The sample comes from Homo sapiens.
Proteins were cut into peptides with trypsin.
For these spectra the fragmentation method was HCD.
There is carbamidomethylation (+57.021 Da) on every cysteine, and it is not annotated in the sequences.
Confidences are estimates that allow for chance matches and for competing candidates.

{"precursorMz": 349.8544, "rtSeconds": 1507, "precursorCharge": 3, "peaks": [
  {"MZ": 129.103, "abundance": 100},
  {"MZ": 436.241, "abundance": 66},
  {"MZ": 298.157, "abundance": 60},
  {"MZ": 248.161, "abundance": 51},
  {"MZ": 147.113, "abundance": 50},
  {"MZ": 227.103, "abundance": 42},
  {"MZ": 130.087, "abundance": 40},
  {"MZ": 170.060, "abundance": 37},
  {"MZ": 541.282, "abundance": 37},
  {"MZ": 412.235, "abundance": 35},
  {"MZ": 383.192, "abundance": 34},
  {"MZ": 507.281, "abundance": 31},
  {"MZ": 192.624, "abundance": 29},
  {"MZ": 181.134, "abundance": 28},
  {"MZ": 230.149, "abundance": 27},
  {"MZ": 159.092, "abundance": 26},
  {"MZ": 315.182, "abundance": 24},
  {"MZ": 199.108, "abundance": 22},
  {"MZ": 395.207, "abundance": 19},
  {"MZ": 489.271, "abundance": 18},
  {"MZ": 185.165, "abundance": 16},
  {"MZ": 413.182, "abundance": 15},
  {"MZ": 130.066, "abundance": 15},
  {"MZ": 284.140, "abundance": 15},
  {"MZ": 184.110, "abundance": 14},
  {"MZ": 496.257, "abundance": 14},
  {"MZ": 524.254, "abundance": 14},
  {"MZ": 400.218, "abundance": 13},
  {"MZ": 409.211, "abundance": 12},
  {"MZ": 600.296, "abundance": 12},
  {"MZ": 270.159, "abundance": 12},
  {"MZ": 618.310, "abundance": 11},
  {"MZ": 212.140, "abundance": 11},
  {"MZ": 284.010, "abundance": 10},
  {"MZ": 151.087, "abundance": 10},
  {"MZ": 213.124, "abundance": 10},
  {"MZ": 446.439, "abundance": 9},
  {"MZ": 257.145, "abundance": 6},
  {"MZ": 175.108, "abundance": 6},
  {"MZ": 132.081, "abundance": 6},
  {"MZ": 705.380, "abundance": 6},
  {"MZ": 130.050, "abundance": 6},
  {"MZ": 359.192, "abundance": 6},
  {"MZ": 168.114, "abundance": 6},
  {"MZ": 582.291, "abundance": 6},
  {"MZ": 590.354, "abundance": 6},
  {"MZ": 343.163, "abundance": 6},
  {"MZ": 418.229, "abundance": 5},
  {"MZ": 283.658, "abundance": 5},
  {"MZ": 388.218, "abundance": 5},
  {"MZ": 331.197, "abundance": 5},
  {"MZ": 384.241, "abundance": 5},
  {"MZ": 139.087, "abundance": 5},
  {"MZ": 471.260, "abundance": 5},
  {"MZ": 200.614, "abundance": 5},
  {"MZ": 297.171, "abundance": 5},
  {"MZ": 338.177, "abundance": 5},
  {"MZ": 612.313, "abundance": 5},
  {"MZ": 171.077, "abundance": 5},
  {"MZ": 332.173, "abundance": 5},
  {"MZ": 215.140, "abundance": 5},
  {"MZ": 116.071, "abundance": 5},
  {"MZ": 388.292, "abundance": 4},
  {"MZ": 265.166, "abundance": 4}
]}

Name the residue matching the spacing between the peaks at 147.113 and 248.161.
gap=101.048; residue=threonine (T); residue mass=101.048

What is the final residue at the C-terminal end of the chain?
Lysine (K).

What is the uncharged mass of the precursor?
A neutral mass of 1046.541 Da follows from (m/z − 1.00728) × 3.

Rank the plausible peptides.
KWPEASTTK
ID confidence: confident

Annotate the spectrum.
y1 at 147.113, y2 at 248.161, y3(2+) at 175.108, y4 at 436.241, y5 at 507.281, b2 at 315.182, b3 at 412.235, b4 at 541.282, b5 at 612.313, y1-H2O at 129.103, y1-NH3 at 130.087, y2-H2O at 230.149, y2-NH3(2+) at 116.071, y3-H2O at 331.197, y4-H2O at 418.229, y5-H2O at 489.271, y6-H2O at 618.310, b2-H2O at 297.171, b2-NH3 at 298.157, b3-NH3 at 395.207, b4-NH3 at 524.254, a3 at 384.241, PE-CO internal at 199.108, PE internal at 227.103, WP internal at 284.140, WPE internal at 413.182, imm W at 159.092

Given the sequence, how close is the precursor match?
That is an error of +1.6 ppm, since the calculated m/z is 349.8538.

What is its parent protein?
LEM domain-containing protein 1 (LEMD1, Q68G75), residues 90 to 98.

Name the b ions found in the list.
b2, b3, b4 and b5.

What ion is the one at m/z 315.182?
Assignment for m/z 315.182: b2, i.e. the first 2 residues (KW), charge 1+.